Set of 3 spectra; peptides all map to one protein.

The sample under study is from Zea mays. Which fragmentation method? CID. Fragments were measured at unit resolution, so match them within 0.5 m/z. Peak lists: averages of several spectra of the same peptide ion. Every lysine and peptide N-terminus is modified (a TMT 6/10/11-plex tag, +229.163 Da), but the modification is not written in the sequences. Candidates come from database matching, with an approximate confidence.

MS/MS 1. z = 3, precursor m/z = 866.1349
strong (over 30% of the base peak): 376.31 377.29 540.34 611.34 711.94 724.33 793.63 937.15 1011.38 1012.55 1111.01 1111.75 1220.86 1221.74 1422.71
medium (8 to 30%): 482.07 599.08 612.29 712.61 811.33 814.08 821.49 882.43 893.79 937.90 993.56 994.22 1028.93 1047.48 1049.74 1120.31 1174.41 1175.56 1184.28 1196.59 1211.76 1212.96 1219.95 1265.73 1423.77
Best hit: FYAISAEYPEFSNKDK
Match confidence: 99%
Close rivals: none close
Interpreted peaks:
793.63  y9++
611.34  b3
1111.01  b15++ or y15++
711.94  y8++
937.15  y12++
1011.38  b7
724.33  b4
376.31  y1
540.34  b2
1012.55  b7 isotope
1422.71  y8
599.08  y6++
1174.41  b8
811.33  b5
993.56  y13++
1423.77  y8 isotope
1175.56  b8 isotope
893.79  y11++
1049.74  y5
612.29  b3 isotope
1196.59  y6
482.07  y4++
1028.93  y14++
882.43  b6

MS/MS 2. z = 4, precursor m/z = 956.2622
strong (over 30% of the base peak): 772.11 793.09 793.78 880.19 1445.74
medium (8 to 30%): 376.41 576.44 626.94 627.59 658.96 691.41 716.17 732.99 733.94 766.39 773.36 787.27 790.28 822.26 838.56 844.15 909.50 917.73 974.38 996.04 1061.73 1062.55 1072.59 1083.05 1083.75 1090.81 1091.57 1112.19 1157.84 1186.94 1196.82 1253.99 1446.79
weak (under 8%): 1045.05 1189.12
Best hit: WKAPM(ox)IDNPDFKDDPYIYAFDSLK
Match confidence: 95%
Close rivals: none close
Interpreted peaks:
793.09  b14+++
1445.74  y10
880.19  b16+++
1446.79  y10 isotope
576.44  y3
1253.99  y17++
917.73  b17+++
838.56  y5 or y12++
909.50  y6
1090.81  y14++
822.26  b10++
658.96  b7++
1083.05  b21+++
691.41  y4
1072.59  y7
716.17  b8++
1112.19  b22+++
1196.82  y16++
376.41  y1
1189.12  b14++

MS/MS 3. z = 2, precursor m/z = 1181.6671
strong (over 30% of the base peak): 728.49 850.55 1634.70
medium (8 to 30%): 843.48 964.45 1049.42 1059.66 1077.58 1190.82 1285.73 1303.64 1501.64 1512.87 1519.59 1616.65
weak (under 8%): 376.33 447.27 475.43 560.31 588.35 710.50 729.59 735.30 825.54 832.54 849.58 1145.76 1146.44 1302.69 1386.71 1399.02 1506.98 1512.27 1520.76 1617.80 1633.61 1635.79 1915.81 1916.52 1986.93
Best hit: SGTLFDNIIITDDPALAK
Match confidence: 99%
Close rivals: none close
Interpreted peaks:
728.49  y5
1634.70  b13
850.55  b6
1303.64  b10
964.45  b7
1512.87  y12
1519.59  b12
1077.58  b8
843.48  y6
1059.66  y8
1616.65  b13-H2O
1285.73  y10
1190.82  b9
1501.64  b12-H2O
1049.42  a8
1915.81  b16
735.30  b5
588.35  b4
1635.79  b13 isotope
376.33  y1
729.59  y5 isotope
825.54  y6-H2O
1386.71  b11-H2O
832.54  b6-H2O
1520.76  b12 isotope
475.43  b3
1986.93  b17
710.50  y5-H2O
1399.02  y11

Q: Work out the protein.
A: Calreticulin (CRT, Q9SP22).

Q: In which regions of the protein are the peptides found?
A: FYAISAEYPEFSNKDK (80-95), WKAPMIDNPDFKDDPYIYAFDSLK (296-319), SGTLFDNIIITDDPALAK (330-347).

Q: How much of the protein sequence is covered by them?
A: Covered residues: 58/420 (14%).